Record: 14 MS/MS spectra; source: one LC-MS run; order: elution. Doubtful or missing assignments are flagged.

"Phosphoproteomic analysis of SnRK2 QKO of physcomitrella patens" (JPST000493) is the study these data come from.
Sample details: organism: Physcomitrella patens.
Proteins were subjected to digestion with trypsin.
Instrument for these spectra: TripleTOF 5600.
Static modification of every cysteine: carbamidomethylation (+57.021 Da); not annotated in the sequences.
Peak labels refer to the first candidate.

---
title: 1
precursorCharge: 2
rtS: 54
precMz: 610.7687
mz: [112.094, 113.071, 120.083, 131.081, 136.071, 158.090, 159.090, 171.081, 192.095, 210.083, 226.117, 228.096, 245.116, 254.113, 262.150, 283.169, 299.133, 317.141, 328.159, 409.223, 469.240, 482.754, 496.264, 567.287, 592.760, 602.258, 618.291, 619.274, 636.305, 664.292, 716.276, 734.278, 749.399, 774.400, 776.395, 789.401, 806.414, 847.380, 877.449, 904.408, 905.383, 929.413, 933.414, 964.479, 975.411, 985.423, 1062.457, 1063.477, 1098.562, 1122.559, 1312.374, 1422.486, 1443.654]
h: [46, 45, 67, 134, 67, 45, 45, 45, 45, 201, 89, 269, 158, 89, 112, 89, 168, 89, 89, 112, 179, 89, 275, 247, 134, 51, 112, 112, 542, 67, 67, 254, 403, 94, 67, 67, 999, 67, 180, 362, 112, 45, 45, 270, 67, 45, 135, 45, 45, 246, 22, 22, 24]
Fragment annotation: 262.15 -> y2 +SR, 409.22 -> y3 +F, 567.29 -> y5 +AS, 734.28 -> y6 +S[+79.9663], 847.38 -> y7 +L, 904.41 -> y8 +G, 975.41 -> y9 +A, 1062.46 -> y10 +S, 317.14 -> b4, 158.09 -> y1-17, 636.31 -> y6-98, 716.28 -> y6-18, 749.40 -> y7-98, 806.41 -> y8-98, 877.45 -> y9-98, 964.48 -> y10-98, 482.75 -> y10-98^2, 228.10 -> b3-18, 299.13 -> b4-18, 469.24 -> b6-18, 131.08 -> a2, 602.26 -> prec-17^2, 120.08 -> imm(F)
Call: GTSAGLS[+79.9663]ASFSR (0.95)
PTMs: phosphorylation on S7
Mass error: -0.5 ppm
Backbone bonds with an ion: 8 of 11
Stretches of unproven order: G1-T2, A8-S9, S11-R12

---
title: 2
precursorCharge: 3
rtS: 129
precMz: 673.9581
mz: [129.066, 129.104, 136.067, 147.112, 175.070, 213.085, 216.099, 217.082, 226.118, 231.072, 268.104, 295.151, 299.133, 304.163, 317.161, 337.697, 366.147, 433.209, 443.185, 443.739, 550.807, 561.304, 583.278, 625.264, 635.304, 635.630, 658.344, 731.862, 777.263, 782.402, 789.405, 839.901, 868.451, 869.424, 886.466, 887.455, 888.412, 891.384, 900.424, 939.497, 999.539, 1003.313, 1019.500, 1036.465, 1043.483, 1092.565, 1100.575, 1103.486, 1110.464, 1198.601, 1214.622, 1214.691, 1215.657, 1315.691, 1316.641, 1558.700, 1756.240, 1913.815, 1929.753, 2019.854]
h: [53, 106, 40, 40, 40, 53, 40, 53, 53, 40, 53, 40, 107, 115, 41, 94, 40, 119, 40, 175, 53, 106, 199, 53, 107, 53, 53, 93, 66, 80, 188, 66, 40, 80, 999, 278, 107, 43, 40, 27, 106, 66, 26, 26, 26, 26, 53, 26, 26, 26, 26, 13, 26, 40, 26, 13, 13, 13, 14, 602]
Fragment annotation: 304.16 -> y2 +ER, 433.21 -> y3 +E, 561.30 -> y4 +K, 337.70 -> y5^2 +L, 789.41 -> y6 +D, 886.47 -> y7 +P, 443.74 -> y7^2, 999.54 -> y8 +L, 1100.58 -> y9 +T, 550.81 -> y9^2, 1214.62 -> y10 +N, 1315.69 -> y11 +T, 658.34 -> y11^2, 731.86 -> y12^2 +M[+15.9949], 782.40 -> y13^2 +T, 839.90 -> y14^2 +D, 175.07 -> b2 +SS, 868.45 -> y7-18, 869.42 -> y7-17, 1003.31 -> b9-18, 2019.85 -> prec, 216.10 -> internal TN, 217.08 -> internal DT
Call: SSS[+79.9663]DTM[+15.9949]TNTLPDLKEER (0.70); or S[+79.9663]SSDTM[+15.9949]TNTLPDLKEER (0.15); or SS[+79.9663]SDTM[+15.9949]TNTLPDLKEER (0.10)

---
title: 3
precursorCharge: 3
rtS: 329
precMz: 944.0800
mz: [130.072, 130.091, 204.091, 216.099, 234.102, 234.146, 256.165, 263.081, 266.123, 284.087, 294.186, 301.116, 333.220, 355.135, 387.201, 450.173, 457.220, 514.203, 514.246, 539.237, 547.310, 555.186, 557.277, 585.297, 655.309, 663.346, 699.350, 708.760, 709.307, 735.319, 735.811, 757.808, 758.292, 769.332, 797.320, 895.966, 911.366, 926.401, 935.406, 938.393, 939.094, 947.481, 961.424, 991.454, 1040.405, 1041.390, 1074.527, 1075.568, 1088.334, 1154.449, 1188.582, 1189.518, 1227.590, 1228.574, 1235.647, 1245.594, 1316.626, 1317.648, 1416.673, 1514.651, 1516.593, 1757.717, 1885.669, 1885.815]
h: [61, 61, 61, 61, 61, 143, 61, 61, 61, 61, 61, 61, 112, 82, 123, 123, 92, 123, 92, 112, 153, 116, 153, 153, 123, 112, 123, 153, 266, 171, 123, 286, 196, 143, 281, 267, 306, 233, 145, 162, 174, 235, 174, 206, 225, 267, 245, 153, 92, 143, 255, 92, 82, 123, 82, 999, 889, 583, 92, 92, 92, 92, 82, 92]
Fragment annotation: 234.15 -> y2 +SK, 333.22 -> y3 +V, 547.31 -> y5 +DV, 1074.53 -> y10, 1188.58 -> y11 +N, 1245.59 -> y12 +G, 1316.63 -> y13 +A, 387.20 -> b3 +RET, 797.32 -> b7, 911.37 -> b8 +N, 1040.41 -> b9 +E, 1154.45 -> b11 +GG, 757.81 -> b14^2 +M[+15.9949]NV, 1227.59 -> y12-18, 1228.57 -> y12-17, 557.28 -> b5-98, 355.14 -> b6-17^2, 699.35 -> b7-98, 938.39 -> prec-17^3, 301.12 -> internal NEG
Call: RETS[+79.9663]TAANEGGM[+15.9949]NVAGNEPSVDDVVSK (0.65); or RETST[+79.9663]AANEGGM[+15.9949]NVAGNEPSVDDVVSK (0.30)

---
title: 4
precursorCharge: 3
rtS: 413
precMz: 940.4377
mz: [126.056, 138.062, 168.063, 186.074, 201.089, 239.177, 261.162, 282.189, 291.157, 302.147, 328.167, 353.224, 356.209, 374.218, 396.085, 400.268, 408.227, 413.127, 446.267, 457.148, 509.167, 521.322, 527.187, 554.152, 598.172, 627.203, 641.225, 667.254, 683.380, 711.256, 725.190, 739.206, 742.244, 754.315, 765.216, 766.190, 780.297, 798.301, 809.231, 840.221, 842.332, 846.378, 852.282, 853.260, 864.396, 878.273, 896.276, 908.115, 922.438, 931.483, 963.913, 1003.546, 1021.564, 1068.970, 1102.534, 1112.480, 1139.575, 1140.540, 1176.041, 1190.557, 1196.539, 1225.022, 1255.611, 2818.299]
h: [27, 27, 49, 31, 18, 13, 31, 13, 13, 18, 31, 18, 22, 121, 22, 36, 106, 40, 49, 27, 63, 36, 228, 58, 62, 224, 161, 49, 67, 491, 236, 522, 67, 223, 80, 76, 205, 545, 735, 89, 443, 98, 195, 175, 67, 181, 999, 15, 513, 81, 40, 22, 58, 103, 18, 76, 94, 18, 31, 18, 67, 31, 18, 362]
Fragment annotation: 408.23 -> y3 +FNK, 261.16 -> y4^2 +L, 1139.58 -> y10, 963.91 -> y19^2, 1068.97 -> y21^2 +PL, 1112.48 -> y22^2 +S, 1196.54 -> y24^2 +PA, 1225.02 -> y25^2 +G, 683.38 -> b8, 1021.56 -> b12, 1176.04 -> y25-98^2, 353.22 -> b4-18, 1003.55 -> b12-18
Call: GLSLGPASPLGAGGSSM[+15.9949]GS[+79.9663]PTFSDALFNK (0.60); or GLSLGPASPLGAGGSS[+79.9663]M[+15.9949]GSPTFSDALFNK (0.15); or GLSLGPASPLGAGGS[+79.9663]SM[+15.9949]GSPTFSDALFNK (0.05); or GLSLGPASPLGAGGSSM[+15.9949]GSPTFS[+79.9663]DALFNK (0.05)

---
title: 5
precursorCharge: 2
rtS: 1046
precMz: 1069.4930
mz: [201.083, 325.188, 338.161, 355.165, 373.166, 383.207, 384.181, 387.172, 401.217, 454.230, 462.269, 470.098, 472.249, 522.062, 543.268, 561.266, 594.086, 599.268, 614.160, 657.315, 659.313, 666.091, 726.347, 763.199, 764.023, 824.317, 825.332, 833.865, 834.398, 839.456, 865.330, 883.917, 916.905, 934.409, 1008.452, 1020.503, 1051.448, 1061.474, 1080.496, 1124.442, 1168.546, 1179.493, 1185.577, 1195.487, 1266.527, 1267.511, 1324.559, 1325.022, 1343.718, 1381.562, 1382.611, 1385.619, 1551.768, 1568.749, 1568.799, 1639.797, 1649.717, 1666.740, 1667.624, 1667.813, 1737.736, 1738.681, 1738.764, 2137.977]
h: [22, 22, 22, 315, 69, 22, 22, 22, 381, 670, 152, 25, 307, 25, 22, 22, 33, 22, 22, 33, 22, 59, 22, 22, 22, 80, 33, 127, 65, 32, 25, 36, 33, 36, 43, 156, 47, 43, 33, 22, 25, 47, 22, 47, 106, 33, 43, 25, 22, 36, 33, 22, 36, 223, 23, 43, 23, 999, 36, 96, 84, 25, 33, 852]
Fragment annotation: 401.22 -> y3 +PER, 657.32 -> y7, 824.32 -> y8 +S[+79.9663], 1008.45 -> y10 +AL, 1179.49 -> y12 +GN, 833.87 -> y17^2, 201.08 -> b2 +[+42.0106]-SA, 373.17 -> b4 +AT, 472.25 -> b5 +V, 1666.74 -> b18, 1737.74 -> b19 +A, 383.21 -> y3-18, 384.18 -> y3-17, 726.35 -> y8-98, 1667.81 -> y18-98, 834.40 -> y18-98^2, 355.17 -> b4-18, 454.23 -> b5-18, 1568.75 -> b18-98, 1649.72 -> b18-17, 1639.80 -> b19-98, 1020.50 -> prec-98^2
Call: [+42.0106]-SAATVPSTTTGNALS[+79.9663]GGAAPER (0.90)
PTMs: acetylation on the N-terminus and phosphorylation on S15
Mass error: +1.2 ppm
Backbone bonds with an ion: 9 of 21
Stretches of unproven order: S1-A2, A3-T4, P6-T10, G11-N12, A13-L14, G16-A18, P20-R22

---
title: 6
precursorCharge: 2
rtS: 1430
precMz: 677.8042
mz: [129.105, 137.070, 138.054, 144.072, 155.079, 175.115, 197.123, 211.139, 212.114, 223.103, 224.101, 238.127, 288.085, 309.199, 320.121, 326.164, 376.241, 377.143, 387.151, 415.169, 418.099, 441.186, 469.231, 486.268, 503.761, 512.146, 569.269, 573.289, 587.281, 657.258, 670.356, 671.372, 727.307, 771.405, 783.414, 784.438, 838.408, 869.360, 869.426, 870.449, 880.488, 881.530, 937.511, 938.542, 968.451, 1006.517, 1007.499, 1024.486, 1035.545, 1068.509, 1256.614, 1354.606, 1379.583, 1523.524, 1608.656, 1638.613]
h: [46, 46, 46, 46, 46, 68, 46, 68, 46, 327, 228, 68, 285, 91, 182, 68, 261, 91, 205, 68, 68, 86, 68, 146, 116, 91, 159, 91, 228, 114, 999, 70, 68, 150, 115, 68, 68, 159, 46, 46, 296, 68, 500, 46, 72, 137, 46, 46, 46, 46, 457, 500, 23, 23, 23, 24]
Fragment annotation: 486.27 -> y4, 573.29 -> y5 +S, 670.36 -> y6 +P, 880.49 -> y8 +PL, 937.51 -> y9 +G, 418.10 -> b3 +SYS[+79.9663], 869.36 -> b8, 469.23 -> y4-17, 1006.52 -> y10-98, 503.76 -> y10-98^2, 320.12 -> b3-98, 377.14 -> b4-98, 587.28 -> b6-98, 1354.61 -> prec
Call: SYS[+79.9663]GPLPSPVDR (0.65); or S[+79.9663]YSGPLPSPVDR (0.30)

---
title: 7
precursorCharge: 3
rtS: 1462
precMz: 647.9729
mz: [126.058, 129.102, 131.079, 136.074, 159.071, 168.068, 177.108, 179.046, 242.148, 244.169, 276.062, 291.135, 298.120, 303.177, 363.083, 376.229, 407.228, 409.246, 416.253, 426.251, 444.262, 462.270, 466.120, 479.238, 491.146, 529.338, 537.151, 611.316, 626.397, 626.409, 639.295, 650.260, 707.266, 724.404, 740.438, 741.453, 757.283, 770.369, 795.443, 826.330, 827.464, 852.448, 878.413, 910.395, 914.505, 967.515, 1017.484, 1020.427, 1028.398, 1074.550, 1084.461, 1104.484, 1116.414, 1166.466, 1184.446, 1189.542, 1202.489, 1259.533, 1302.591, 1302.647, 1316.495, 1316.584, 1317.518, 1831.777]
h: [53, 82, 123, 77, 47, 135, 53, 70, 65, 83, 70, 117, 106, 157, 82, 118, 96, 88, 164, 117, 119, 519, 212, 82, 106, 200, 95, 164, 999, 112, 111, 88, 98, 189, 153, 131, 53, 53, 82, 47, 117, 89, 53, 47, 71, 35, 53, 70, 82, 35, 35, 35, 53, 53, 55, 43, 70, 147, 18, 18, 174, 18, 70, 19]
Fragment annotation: 303.18 -> y2 +QR, 529.34 -> y4 +IL, 626.40 -> y5 +P, 740.44 -> y6 +N, 827.46 -> y7 +S, 914.51 -> y8 +S, 1074.55 -> y9 +C, 1189.54 -> y10 +D, 1302.65 -> y11 +L, 852.45 -> y15^2, 1028.40 -> b9, 1202.49 -> b11 +SS, 1316.50 -> b12 +N, 1017.48 -> b10-98, 1104.48 -> b11-98, 1184.45 -> b11-18, 650.26 -> b12-17^2
Call: S[+79.9663]ASSVKLDCSSNPILQR (0.70); or SASS[+79.9663]VKLDCSSNPILQR (0.20); or SAS[+79.9663]SVKLDCSSNPILQR (0.10)

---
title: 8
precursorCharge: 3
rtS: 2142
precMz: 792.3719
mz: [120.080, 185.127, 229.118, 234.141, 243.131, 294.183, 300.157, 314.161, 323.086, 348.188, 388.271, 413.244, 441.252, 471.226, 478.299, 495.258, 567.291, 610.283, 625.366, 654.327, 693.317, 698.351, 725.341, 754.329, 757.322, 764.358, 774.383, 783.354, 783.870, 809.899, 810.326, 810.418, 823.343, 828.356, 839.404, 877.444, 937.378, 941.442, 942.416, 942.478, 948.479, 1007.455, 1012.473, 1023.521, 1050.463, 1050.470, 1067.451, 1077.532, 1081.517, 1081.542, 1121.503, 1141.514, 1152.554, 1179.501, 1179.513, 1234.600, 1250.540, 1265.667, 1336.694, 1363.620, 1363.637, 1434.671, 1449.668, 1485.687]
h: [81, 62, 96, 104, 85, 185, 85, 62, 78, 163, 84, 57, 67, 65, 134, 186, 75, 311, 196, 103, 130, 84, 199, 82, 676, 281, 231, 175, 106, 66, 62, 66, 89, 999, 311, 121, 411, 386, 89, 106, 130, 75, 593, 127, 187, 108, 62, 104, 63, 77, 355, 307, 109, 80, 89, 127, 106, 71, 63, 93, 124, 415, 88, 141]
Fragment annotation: 234.14 -> y2 +SK, 348.19 -> y3 +N, 495.26 -> y4 +F, 610.28 -> y5 +D, 757.32 -> y6 +M[+15.9949], 828.36 -> y7 +A, 941.44 -> y8 +L, 471.23 -> y8^2, 1012.47 -> y9 +A, 1141.51 -> y10 +E, 185.13 -> b2 +LA, 478.30 -> b5 +PPV, 625.37 -> b6 +F, 1007.46 -> b10, 1121.50 -> b11 +N, 1234.60 -> b12 +L, 1363.64 -> b13 +E, 1434.67 -> b14 +A, 693.32 -> y6-64, 764.36 -> y7-64, 877.44 -> y8-64, 948.48 -> y9-64, 1023.52 -> b11-98, 1265.67 -> b13-98, 1336.69 -> b14-98, 294.18 -> internal PPV, 441.25 -> internal PPVF, 120.08 -> imm(F)
Call: LAPPVFGS[+79.9663]SANLEALAM[+15.9949]DFNSK (0.50); or LAPPVFGSS[+79.9663]ANLEALAM[+15.9949]DFNSK (0.45)

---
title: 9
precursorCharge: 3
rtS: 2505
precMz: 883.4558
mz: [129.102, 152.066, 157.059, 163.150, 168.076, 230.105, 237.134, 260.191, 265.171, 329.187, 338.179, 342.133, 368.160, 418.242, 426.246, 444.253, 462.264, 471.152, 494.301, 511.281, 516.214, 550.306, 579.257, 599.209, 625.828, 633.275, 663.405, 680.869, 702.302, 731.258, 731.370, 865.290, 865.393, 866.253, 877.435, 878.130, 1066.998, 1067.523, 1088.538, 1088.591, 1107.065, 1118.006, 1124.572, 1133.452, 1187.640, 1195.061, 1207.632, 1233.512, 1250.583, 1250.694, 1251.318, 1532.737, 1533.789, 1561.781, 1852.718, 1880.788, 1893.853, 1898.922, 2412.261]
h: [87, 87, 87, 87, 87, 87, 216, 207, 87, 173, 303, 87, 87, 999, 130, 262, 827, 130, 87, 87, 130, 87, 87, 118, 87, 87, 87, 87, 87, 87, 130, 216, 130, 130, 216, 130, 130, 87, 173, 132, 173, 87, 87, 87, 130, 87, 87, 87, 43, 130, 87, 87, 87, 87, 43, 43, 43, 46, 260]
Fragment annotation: 1088.54 -> y10, 1187.64 -> y11 +V, 1532.74 -> y14 +DET, 1898.92 -> y17 +TQH, 2412.26 -> y22, 237.13 -> b2 +VH, 338.18 -> b3 +T, 426.25 -> b8^2, 731.37 -> b13^2, 129.10 -> y1-18, 550.31 -> b10-17^2, 877.44 -> prec-18^3
Call: VHTVLISTQHDETVTNDQIAADLK (0.90)
PTMs: none
Mass error: +0.1 ppm
Backbone bonds with an ion: 7 of 23
Stretches of unproven order: V1-H2, V4-S7, Q9-H10, D11-T13, T15-K24

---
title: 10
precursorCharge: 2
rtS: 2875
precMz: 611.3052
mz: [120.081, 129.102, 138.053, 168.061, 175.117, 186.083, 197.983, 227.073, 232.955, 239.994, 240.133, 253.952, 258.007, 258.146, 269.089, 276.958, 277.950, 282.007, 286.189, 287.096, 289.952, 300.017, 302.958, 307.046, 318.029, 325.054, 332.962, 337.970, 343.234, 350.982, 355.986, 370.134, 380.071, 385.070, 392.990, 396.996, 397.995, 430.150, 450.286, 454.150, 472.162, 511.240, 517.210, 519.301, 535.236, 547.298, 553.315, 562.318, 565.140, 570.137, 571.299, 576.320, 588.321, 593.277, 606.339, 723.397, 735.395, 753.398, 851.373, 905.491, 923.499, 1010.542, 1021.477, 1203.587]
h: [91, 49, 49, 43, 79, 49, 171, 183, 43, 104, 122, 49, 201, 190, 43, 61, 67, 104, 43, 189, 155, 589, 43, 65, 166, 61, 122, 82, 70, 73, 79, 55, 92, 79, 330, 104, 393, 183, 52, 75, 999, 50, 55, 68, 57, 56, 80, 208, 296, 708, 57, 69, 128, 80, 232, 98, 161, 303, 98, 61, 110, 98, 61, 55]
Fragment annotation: 175.12 -> y1 +R, 450.29 -> y3 +FK, 851.37 -> y6 +FSS[+79.9663], 1021.48 -> y8 +GL, 511.24 -> y8^2, 258.15 -> b3 +LSG, 286.19 -> y2-17, 519.30 -> y4-98, 606.34 -> y5-98, 753.40 -> y6-98, 923.50 -> y8-98, 1010.54 -> y9-98, 240.13 -> b3-18, 562.32 -> prec-98^2, 120.08 -> imm(F)
Call: LSGLFSS[+79.9663]FKR (0.90); or LSGLFS[+79.9663]SFKR (0.10)
PTMs: phosphorylation on S7
Mass error: +0.3 ppm
Backbone bonds with an ion: 5 of 9
Stretches of unproven order: L1-S2, F5-S7, F8-K9

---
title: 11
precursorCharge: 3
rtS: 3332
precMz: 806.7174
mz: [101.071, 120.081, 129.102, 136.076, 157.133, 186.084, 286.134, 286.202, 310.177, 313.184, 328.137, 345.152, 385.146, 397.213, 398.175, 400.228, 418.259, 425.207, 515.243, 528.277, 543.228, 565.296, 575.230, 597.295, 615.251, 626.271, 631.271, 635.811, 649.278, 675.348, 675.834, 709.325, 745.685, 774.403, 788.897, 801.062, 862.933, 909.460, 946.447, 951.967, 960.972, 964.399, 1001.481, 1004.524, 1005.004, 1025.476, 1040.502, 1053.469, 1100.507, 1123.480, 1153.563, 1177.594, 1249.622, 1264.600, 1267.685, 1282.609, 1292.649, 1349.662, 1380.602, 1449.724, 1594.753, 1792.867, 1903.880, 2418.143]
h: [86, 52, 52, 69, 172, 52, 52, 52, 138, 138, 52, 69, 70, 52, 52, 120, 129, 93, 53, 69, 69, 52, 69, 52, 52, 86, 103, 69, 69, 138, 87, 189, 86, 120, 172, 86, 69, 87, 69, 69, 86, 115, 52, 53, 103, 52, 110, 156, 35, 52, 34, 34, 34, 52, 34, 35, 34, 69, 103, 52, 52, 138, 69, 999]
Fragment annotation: 310.18 -> y2 +YK, 425.21 -> y3 +D, 1292.65 -> y11, 1349.66 -> y12 +G, 675.35 -> y12^2, 788.90 -> y15^2 +GAV, 1053.47 -> y19^2, 313.18 -> b3 +ALQ, 528.28 -> b5 +SQ, 129.10 -> y1-18, 1792.87 -> y17-98, 960.97 -> y18-98^2, 597.30 -> b6-98, 157.13 -> a2, 2418.14 -> prec, 101.07 -> imm(Q), 120.08 -> imm(F), 136.08 -> imm(Y)
Call: ALQSQS[+79.9663]FGAVGDDRVTPALDYK (0.90)
PTMs: phosphorylation on S6
Mass error: +1.6 ppm
Backbone bonds with an ion: 7 of 21
Stretches of unproven order: A1-Q3, S4-Q5, S6-F7, G8-V10, D12-L19, Y21-K22

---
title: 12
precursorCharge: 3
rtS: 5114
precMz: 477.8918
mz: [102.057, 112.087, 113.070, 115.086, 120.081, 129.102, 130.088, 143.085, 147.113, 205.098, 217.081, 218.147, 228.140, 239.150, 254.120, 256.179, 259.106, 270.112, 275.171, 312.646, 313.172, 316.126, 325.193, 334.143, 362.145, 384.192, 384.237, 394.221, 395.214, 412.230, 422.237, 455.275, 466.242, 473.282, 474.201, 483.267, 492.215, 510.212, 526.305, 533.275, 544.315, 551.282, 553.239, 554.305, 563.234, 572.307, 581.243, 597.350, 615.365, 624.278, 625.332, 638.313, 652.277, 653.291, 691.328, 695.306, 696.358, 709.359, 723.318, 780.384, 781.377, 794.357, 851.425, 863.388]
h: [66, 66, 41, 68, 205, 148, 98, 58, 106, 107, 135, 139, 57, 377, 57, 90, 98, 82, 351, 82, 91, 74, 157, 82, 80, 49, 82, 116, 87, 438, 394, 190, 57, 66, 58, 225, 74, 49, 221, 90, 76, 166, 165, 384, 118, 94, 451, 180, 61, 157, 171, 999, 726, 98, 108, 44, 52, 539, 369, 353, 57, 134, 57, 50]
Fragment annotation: 147.11 -> y1 +K, 218.15 -> y2 +A, 275.17 -> y3 +G, 422.24 -> y4 +F, 551.28 -> y5 +E, 638.31 -> y6 +S, 709.36 -> y7 +A, 780.38 -> y8 +A, 851.43 -> y9 +A, 256.18 -> b2 +VR, 510.21 -> b4 +S[+79.9663]S, 581.24 -> b5 +A, 652.28 -> b6 +A, 723.32 -> b7 +A, 794.36 -> b8 +A, 129.10 -> y1-18, 130.09 -> y1-17, 533.28 -> y5-18, 691.33 -> y7-18, 239.15 -> b2-17, 120.08 -> b2-17^2, 325.19 -> b3-98, 412.23 -> b4-98, 483.27 -> b5-98, 563.23 -> b5-18, 554.31 -> b6-98, 625.33 -> b7-98, 313.17 -> b7-98^2, 863.39 -> b9-18, 205.10 -> internal FG, 217.08 -> internal SE, 112.09 -> imm(R-17)
Call: VRS[+79.9663]SAAAASEFGAK (0.90); or VRSS[+79.9663]AAAASEFGAK (0.10)
PTMs: phosphorylation on S3
Mass error: -1.4 ppm
Backbone bonds with an ion: 11 of 13
Stretches of unproven order: V1-R2, S3-S4

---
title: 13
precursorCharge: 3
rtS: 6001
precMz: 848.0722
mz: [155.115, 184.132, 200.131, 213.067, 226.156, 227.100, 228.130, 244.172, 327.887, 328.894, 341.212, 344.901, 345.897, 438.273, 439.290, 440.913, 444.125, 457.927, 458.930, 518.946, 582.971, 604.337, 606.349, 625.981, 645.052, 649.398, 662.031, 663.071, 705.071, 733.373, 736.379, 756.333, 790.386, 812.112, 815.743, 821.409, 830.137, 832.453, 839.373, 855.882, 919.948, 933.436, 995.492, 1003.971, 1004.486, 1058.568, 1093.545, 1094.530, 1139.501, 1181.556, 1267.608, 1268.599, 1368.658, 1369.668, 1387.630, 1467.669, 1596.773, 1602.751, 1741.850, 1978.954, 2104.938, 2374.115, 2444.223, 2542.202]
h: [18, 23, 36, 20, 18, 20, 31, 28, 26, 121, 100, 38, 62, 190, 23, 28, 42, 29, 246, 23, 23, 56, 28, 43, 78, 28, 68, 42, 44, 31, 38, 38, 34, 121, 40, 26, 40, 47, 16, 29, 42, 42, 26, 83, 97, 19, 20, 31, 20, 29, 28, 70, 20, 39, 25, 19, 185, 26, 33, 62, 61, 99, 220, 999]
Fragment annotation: 341.21 -> y3 +PPK, 438.27 -> y4 +P, 606.35 -> y6 +PA, 832.45 -> y8 +PE, 1058.57 -> y10 +PE, 2374.12 -> y21, 855.88 -> b15^2, 2104.94 -> b19, 226.16 -> y2-18, 933.44 -> b9-98, 919.95 -> b17-98^2, 1003.97 -> b19-98^2, 228.13 -> a3, 2542.20 -> prec
Call: APSPERS[+79.9663]PEPERAPEPEPAPPPK (0.55); or APS[+79.9663]PERSPEPERAPEPEPAPPPK (0.35)

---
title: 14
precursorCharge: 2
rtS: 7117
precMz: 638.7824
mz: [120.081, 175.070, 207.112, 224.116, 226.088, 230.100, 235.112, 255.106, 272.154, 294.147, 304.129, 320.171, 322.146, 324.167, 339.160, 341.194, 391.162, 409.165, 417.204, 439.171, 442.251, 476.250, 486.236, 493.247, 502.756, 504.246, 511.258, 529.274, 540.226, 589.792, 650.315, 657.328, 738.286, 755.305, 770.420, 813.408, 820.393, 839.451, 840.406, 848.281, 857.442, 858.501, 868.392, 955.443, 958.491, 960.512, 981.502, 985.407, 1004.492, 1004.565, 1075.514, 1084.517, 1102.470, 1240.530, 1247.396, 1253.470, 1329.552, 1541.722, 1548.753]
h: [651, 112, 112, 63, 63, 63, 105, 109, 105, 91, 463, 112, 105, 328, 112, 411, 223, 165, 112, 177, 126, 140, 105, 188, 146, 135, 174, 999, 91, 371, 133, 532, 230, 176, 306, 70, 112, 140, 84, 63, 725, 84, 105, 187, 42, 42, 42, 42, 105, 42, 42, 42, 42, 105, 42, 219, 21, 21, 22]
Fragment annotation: 439.17 -> y3 +PS[+79.9663]R, 540.23 -> y4 +T, 755.31 -> y6 +QS, 868.39 -> y7 +L, 955.44 -> y8 +S, 175.07 -> b2 +SS, 322.15 -> b3 +F, 409.17 -> b4 +S, 650.32 -> b6 +LQ, 341.19 -> y3-98, 529.27 -> y5-98, 657.33 -> y6-98, 738.29 -> y6-17, 770.42 -> y7-98, 857.44 -> y8-98, 502.76 -> y9-98^2, 304.13 -> b3-18, 391.16 -> b4-18, 504.25 -> b5-18, 820.39 -> b8-18, 294.15 -> a3, 589.79 -> prec-98^2, 476.25 -> internal FSLQ, 120.08 -> imm(F)
Call: SSFSLQSTPS[+79.9663]R (0.98)
PTMs: phosphorylation on S10
Mass error: +0.5 ppm
Backbone bonds with an ion: 7 of 10
Stretches of unproven order: P9-R11